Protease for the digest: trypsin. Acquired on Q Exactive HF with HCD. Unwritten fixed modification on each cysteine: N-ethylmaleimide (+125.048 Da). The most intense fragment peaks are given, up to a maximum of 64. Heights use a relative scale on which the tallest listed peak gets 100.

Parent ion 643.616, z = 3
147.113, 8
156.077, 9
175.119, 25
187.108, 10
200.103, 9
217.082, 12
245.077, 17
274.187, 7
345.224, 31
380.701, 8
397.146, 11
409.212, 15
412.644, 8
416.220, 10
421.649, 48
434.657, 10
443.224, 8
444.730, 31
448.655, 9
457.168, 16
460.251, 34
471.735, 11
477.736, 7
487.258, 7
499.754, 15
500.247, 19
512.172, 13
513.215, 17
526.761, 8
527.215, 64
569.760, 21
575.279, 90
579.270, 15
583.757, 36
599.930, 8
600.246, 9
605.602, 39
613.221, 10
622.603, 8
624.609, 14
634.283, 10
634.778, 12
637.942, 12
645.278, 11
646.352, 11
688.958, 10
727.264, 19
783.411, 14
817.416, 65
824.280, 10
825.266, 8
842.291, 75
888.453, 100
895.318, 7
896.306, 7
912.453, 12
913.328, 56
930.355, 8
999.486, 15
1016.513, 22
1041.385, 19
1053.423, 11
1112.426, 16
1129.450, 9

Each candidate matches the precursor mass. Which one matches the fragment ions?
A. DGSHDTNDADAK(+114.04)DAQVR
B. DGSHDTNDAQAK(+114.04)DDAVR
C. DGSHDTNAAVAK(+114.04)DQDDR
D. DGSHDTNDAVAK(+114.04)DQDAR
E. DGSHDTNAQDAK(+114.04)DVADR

Option B.

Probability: 99%
Annotated peaks: 175.119: y1, 200.103: internal AQ, 217.082: internal DT, 274.187: y2, 345.224: y3, 397.146: b4, 409.212: y6(2+), 412.644: b8-H2O(2+), 421.649: b8(2+), 443.224: y4-NH3, 444.730: y7(2+), 448.655: b9-NH3(2+), 457.168: b9(2+), 460.251: y4, 499.754: y8-H2O(2+), 500.247: y8-NH3(2+), 512.172: b5, 575.279: y5, 613.221: b6, 637.942: precursor-NH3(3+), 727.264: b7, 817.416: y6, 824.280: b8-H2O, 825.266: b8-NH3, 842.291: b8, 888.453: y7, 895.318: b9-H2O, 896.306: b9-NH3, 913.328: b9, 999.486: y8-NH3, 1016.513: y8, 1041.385: b10, 1112.426: b11